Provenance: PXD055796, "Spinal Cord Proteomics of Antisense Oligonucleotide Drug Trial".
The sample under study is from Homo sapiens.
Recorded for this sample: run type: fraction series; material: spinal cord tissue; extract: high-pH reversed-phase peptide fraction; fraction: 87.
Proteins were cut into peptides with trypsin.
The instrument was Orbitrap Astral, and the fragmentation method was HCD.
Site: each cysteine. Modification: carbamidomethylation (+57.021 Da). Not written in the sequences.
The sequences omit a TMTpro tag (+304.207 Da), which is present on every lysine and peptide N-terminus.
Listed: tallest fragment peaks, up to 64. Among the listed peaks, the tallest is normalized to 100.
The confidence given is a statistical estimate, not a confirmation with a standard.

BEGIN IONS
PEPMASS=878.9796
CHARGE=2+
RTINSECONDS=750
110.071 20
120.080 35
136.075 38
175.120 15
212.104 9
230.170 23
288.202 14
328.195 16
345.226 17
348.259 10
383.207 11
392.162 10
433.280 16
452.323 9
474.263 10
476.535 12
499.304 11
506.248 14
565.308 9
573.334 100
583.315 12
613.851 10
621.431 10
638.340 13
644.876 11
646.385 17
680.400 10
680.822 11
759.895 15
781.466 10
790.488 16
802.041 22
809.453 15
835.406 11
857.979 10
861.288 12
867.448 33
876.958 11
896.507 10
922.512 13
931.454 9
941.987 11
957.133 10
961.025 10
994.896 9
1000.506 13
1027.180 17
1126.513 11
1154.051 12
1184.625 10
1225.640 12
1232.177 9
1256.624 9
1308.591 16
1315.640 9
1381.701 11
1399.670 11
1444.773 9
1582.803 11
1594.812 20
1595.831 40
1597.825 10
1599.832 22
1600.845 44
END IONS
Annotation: y1 at 175.120; y3 at 345.226; y4 at 474.263; y5 at 573.334; y10 at 1225.640; y12 at 1381.701; b2 at 433.280; b4 at 646.385; b5 at 809.453; b8 at 1184.625; y3-17 at 328.195; a1 at 348.259; immonium F at 120.080; immonium Y at 136.075
Candidate: AGVNYFLDVELGR, probability 99%
Modified residues: only the fixed ones
Molecular formula: C74[13C]7H126N18[15N]2O23
Theoretical neutral mass: 1755.9480 Da
Share of listed intensity explained: 32%
Bonds covered: 9 of 12
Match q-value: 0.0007
Peptide ends: one end was not made by the enzyme
Stretches of unproven order: F6-D8, L11-G12